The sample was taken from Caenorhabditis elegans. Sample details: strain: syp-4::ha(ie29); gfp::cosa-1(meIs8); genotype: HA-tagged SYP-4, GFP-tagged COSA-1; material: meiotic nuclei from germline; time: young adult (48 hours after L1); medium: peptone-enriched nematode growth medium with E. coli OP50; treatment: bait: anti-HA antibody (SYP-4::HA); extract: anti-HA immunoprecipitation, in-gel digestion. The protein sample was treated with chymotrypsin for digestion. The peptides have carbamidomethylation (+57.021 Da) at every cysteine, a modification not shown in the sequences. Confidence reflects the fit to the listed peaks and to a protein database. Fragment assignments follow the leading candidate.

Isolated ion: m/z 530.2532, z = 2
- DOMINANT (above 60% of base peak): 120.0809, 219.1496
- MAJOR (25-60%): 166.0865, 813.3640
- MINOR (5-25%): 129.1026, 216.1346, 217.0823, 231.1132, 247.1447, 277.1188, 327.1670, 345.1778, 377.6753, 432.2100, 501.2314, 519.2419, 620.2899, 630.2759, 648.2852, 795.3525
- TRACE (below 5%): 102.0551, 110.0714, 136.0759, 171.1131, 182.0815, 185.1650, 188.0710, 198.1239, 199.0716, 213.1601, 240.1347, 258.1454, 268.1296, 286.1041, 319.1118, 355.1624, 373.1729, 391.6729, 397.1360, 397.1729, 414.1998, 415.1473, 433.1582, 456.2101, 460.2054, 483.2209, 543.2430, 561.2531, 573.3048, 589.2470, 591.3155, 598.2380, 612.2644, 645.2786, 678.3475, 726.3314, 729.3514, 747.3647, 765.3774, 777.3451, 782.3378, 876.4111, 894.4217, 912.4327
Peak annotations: 120.0809 Imm-F; 219.1496 a(2); 166.0865 y(1); 813.3640 y(7); 216.1346 internal SK; 277.1188 y(2)-H2O; 247.1447 b(2); 345.1778 internal SKE; 432.2100 internal SKES; 327.1670 internal SKE-H2O; 795.3525 y(7)-H2O; 217.0823 internal ES; 433.1582 internal ESSE; 912.4327 y(8); 102.0551 Imm-E; 726.3314 y(6); 591.3155 b(5); 199.0716 internal ES-H2O; 240.1347 internal KE-H2O; 573.3048 b(5)-H2O; 894.4217 b(8); 747.3647 b(7)-H2O; 678.3475 b(6); 198.1239 internal SK-H2O; 765.3774 b(7); 258.1454 internal KE; 598.2380 y(5); 876.4111 b(8)-H2O
Peptide candidates:
1. FVSKESSEF	99%
Modifications: none
Calculated mass: 1058.4920 Da
Error: -0.2 ppm
Share of listed intensity explained: 71%
Backbone bonds with an ion: 8 of 8
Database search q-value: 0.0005
Protein match: Protein disulfide-isomerase 2 (pdi-2, Q17770)
Location: 256-264
Organism: Caenorhabditis elegans
Precursor neutral mass: 1058.492 Da
Residues the ladder does not order: none